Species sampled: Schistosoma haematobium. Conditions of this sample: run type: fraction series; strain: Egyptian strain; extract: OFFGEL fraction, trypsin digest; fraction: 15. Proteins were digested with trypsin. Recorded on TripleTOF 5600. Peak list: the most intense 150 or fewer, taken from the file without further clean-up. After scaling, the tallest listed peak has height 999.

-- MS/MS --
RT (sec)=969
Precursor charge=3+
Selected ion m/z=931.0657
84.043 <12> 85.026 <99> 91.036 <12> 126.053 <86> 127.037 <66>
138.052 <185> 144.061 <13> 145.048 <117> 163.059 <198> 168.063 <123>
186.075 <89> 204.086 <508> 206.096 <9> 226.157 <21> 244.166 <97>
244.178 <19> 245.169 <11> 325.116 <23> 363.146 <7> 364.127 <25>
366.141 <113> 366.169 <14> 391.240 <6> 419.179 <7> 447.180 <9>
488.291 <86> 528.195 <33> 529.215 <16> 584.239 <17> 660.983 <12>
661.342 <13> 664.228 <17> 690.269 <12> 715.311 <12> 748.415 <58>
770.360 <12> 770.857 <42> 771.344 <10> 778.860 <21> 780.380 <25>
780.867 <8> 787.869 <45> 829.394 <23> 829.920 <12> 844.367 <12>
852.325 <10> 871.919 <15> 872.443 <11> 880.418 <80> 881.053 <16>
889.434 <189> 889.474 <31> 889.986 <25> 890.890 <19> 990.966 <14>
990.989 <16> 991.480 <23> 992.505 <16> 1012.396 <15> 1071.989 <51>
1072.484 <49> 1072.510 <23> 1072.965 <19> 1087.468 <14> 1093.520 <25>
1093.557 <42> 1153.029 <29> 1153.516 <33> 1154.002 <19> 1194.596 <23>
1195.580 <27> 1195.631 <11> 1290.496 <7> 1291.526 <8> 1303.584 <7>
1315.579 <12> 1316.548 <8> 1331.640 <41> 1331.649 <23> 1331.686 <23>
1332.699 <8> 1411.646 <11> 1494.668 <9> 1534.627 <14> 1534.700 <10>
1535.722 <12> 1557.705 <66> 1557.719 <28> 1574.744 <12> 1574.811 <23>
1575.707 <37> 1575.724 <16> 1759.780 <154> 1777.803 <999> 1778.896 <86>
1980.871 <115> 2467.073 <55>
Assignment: ENHTGC[Carbamidomethyl]QPYPFPK carrying about 1216 Da of N-glycan of unsettled composition - fairly confident
Measured neutral mass: 2790.175 Da
Identified fragments: ox HexNAc fragment = 138.052, ox HexNAc fragment = 144.061, ox HexNAc-2H2O = 168.063, ox HexNAc-H2O = 186.075, ox HexNAc = 204.086, y2-H2O = 226.157, y2 = 244.166, y2 M+1 = 245.169, b3-NH3 = 364.127, ox HexHexNAc = 366.141, y4 = 488.291, ox Hex2HexNAc = 528.195, b10-NH3^2 = 584.239, Y2^3 = 660.983, y6 = 748.415, Y0^2 = 787.869, Y2^2 = 990.966, Y2^2 M+1 = 991.480, Y3^2 = 1071.989, Y3^2 M+1 = 1072.484, b9 = 1087.468, y9 = 1093.520, Y4^2 = 1153.029, Y4^2 M+1 = 1153.516, Y4^2 M+2 = 1154.002, y10 = 1194.596, y10 M+1 = 1195.580, y11 = 1331.640, Y0 = 1574.744, Y0 M+1 = 1575.724, Y1 = 1777.803, Y2 = 1980.871, Y5 = 2467.073